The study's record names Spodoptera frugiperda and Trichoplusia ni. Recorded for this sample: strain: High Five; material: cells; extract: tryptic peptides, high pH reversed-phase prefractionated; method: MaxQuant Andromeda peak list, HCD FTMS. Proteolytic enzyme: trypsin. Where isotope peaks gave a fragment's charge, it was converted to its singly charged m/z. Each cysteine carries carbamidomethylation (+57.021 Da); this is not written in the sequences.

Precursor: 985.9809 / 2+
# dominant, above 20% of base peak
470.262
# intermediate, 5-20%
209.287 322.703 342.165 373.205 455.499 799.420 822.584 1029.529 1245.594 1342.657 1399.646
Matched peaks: y3 +PEK at 373.205 | y4 +P at 470.262 | y10 at 1029.529 | y12 +SE at 1245.594 | y13 +P at 1342.657 | y14 +G at 1399.646
Proposed sequence: ILDETGPSEGSSSLQPPEK, probability 0.90
Molecular formula: C83H135N21O34
Precursor error: -0.4 ppm
Protein's organism: Trichoplusia ni
Observed mass: 1969.947 Da
Order taken from the database: I1-T5, S8-E9, G10-Q15, P17-K19